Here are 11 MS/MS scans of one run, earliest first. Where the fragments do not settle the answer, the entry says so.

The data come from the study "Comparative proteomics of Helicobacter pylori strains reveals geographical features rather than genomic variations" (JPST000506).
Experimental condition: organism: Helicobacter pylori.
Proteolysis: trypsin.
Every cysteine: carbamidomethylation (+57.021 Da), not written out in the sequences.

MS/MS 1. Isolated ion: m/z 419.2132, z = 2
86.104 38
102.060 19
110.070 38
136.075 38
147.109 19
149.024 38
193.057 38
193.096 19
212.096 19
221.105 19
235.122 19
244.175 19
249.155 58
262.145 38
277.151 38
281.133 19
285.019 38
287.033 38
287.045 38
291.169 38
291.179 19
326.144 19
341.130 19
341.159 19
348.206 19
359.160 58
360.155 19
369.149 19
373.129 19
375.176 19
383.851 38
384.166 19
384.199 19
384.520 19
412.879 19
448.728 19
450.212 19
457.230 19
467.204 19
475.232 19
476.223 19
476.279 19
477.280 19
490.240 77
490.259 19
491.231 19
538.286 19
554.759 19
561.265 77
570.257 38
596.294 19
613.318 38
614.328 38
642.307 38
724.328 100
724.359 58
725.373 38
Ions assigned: 724.328 (y6+); 490.240 (y4+); 561.265 (y5+); 249.155 (a2+); 136.075 (immonium Y); 277.151 (b2+); 281.133 (y5++); 348.206 (b3+)
Rank 1: IYASNNR
P(correct): 60%
Alternative assignments: none found

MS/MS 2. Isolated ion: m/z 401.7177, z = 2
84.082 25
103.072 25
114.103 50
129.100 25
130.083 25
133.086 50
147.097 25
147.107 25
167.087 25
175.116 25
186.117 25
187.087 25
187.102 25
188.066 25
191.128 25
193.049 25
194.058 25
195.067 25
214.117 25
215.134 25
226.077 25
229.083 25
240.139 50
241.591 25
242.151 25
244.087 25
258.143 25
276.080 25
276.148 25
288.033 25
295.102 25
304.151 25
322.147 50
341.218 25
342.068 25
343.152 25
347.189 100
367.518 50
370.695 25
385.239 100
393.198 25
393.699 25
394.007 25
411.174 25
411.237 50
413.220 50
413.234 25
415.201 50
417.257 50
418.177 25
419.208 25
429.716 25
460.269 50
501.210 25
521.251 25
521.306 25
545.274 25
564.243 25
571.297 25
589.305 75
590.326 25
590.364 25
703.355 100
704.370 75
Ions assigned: 347.189 (y3+); 703.355 (y6+); 589.305 (y5+); 704.370 (y6+ M+1); 460.269 (y4+); 84.082 (immonium K-NH3); 129.100 (y1-H2O+); 130.083 (y1-NH3+); 147.107 (y1+); 186.117 (a2+); 214.117 (b2+); 258.143 (y2-H2O+); 276.148 (y2+); 343.152 (b3+); 393.198 (precursor-NH3++); 393.699 (precursor-NH3++ M+1); 571.297 (y5-H2O+)
Rank 1: VNEIAEK
P(correct): 95%
Alternative assignments: none found
PTMs: none | Explained intensity: 32% | Bond coverage: 6 of 6

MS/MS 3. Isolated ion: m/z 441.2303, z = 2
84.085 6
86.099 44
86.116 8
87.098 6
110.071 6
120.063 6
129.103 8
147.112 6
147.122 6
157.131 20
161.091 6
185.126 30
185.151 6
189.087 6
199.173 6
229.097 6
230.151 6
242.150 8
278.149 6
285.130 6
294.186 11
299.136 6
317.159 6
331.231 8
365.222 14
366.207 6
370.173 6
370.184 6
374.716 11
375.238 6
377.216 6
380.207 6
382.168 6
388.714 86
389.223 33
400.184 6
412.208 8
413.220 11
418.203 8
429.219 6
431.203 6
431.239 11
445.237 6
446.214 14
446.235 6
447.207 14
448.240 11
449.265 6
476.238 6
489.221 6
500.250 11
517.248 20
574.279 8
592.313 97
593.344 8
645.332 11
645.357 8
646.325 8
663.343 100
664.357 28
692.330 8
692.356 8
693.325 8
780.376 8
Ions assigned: 86.099 (immonium L/I); 185.126 (b2+); 157.131 (a2+); 517.248 (b5+); 365.222 (y3+); 294.186 (y2+); 129.103 (y1-H2O+); 242.150 (b3+); 147.112 (y1+)
Rank 1: ALGQM[Oxidation]AFK
P(correct): 80%
Alternative assignments: none found

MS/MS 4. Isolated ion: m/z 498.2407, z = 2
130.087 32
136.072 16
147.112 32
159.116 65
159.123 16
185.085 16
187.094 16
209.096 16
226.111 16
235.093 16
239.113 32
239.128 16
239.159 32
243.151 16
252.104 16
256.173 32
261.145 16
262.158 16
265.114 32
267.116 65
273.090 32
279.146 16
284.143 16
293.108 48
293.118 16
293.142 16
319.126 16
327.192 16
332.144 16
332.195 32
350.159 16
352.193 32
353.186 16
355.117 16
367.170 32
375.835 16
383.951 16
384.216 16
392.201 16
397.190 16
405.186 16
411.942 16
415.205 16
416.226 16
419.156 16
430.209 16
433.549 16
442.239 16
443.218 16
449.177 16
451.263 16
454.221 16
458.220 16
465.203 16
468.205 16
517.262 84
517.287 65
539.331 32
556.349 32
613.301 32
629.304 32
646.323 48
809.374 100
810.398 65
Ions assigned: 809.374 (y7+); 517.262 (y5+); 159.116 (a2+); 646.323 (y6+); 130.087 (y1-NH3+); 147.112 (y1+); 332.195 (y3+); 629.304 (y6-NH3+); 261.145 (y2+); 350.159 (b3+); 405.186 (y7++); 442.239 (y4-H2O+); 443.218 (y4-NH3+)
Rank 1: SVYEGQANK
P(correct): 85%
Alternative assignments: none found
PTMs: none | Explained intensity: 30% | Bond coverage: 6 of 8

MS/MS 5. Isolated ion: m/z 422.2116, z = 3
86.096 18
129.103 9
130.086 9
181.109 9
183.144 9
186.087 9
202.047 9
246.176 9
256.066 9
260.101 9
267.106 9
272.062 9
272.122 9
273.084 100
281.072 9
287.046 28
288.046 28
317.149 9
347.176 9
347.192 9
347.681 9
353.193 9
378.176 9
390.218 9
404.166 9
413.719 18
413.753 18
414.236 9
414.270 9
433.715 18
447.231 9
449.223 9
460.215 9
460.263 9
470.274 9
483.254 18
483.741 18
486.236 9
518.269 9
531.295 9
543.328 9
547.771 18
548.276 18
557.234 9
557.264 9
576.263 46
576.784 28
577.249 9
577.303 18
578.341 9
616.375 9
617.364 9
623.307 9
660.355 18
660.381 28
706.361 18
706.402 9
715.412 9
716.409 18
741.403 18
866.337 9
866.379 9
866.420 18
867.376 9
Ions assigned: 576.263 (y10++); 86.096 (immonium L/I); 433.715 (y7++); 483.254 (y8++); 547.771 (y9++); 548.276 (y9++ M+1); 706.361 (y6+); 866.420 (y7+); 129.103 (y1-H2O+); 130.086 (y1-NH3+)
Rank 1: LGEVCESTNKK
P(correct): 85%
Alternative assignments: none found
PTMs: only the fixed ones | Explained intensity: 21% | Bond coverage: 5 of 10

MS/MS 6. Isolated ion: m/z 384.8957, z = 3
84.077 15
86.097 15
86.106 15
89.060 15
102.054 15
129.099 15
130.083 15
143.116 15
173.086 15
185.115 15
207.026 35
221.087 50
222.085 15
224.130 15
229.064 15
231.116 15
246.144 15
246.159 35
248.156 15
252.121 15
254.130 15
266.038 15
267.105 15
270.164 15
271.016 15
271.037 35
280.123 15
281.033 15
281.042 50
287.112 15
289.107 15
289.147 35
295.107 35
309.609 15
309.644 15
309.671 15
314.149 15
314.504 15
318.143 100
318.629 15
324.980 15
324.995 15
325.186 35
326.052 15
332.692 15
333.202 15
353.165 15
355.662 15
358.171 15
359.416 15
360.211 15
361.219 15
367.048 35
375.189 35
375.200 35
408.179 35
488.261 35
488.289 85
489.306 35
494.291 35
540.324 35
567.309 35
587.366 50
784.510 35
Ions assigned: nothing assigned
Rank 1: unknown

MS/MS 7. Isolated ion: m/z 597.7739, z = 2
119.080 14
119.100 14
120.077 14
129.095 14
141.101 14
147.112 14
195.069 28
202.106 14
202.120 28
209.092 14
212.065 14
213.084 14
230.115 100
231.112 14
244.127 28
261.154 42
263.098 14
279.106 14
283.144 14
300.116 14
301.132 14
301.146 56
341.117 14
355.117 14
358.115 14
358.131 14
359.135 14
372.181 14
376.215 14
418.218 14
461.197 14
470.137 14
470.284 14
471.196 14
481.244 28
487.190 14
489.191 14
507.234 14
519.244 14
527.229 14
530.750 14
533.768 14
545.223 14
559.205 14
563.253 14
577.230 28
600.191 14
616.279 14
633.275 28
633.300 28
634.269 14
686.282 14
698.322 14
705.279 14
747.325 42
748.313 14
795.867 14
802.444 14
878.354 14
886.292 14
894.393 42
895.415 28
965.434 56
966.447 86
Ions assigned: 230.115 (b2+); 301.146 (b3+); 965.434 (y8+); 261.154 (y2+); 747.325 (y6+); 894.393 (y7+); 202.120 (a2+); 244.127 (y2-NH3+); 633.275 (y5+); 147.112 (y1+); 213.084 (b2-NH3+); 283.144 (b3-H2O+); 358.131 (internal-NNE); 372.181 (y3-H2O+); 519.244 (y4+); 545.223 (b5-NH3+); 634.269 (y5+ M+1)
Rank 1: TQAFNNEENK
P(correct): 99%
Alternative assignments: none found
PTMs: none | Explained intensity: 40% | Bond coverage: 7 of 9

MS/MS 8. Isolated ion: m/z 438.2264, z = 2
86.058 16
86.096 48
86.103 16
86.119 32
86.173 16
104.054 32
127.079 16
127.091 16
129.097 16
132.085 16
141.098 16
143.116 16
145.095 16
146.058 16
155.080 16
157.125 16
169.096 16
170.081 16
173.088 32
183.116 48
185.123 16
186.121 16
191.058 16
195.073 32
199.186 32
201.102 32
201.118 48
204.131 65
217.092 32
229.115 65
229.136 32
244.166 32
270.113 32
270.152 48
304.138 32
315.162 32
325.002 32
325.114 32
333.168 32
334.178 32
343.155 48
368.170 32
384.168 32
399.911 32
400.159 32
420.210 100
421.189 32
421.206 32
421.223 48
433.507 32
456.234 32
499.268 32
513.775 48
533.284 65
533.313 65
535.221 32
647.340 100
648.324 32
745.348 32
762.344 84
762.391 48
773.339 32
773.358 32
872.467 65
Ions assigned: 420.210 (y4+); 647.340 (y7+); 229.115 (b2+); 533.284 (y5+); 86.096 (immonium L/I); 201.118 (a2+); 343.155 (b4+); 315.162 (y3-H2O+); 333.168 (y3+); 456.234 (b5+); 129.097 (y1-H2O+)
Rank 1: [Acetyl]-SVGGISDAK
P(correct): 55%
Alternative assignments: none found

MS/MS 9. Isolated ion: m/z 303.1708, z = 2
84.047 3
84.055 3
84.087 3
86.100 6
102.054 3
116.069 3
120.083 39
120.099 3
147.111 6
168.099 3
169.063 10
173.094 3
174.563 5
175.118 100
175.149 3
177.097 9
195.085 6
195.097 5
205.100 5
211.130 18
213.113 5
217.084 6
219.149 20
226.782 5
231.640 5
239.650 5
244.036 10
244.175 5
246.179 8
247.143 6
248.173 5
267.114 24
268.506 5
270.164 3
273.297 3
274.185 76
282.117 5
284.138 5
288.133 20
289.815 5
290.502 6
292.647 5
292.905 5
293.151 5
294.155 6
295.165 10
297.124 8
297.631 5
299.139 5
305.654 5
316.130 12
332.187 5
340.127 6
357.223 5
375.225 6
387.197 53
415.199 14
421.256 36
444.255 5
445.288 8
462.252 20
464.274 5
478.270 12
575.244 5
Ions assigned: nothing assigned
Rank 1: none found

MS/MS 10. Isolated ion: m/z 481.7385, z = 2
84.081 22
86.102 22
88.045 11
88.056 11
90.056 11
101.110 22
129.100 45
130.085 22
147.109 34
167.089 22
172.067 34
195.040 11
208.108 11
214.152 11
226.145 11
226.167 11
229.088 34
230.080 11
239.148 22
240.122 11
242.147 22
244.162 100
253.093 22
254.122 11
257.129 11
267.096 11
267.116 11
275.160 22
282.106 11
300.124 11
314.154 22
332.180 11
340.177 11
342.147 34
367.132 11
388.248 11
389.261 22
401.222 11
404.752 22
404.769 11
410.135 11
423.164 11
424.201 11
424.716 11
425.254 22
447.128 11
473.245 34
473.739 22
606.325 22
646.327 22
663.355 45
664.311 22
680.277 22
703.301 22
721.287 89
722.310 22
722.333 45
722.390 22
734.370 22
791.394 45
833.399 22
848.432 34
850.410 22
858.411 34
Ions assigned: 129.100 (y1-H2O+); 663.355 (y6+); 791.394 (y8+); 147.109 (y1+); 172.067 (b2+); 229.088 (b3+); 848.432 (y9+); 84.081 (immonium K-NH3); 130.085 (y1-NH3+); 275.160 (y2+); 606.325 (y5+); 646.327 (y6-NH3+); 734.370 (y7+); 282.106 (b4-H2O+); 300.124 (b4+); 332.180 (y6++); 388.248 (y3+); 424.716 (y9++)
Rank 1: NGGAGSMLQK
P(correct): 65%
Alternative assignments: NGGAGAM[Oxidation]LQK (prob. 25%)

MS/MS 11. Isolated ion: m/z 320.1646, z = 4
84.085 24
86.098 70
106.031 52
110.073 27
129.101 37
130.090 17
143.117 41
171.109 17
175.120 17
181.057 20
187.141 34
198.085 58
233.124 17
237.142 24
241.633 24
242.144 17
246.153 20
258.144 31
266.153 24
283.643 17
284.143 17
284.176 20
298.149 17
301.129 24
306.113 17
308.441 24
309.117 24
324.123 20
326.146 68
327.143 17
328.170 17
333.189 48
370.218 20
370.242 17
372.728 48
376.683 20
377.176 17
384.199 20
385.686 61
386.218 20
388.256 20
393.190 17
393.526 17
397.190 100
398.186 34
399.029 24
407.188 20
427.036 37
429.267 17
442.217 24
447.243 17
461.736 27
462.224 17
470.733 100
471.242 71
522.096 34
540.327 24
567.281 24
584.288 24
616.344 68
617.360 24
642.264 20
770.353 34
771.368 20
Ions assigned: nothing assigned
Rank 1: unidentified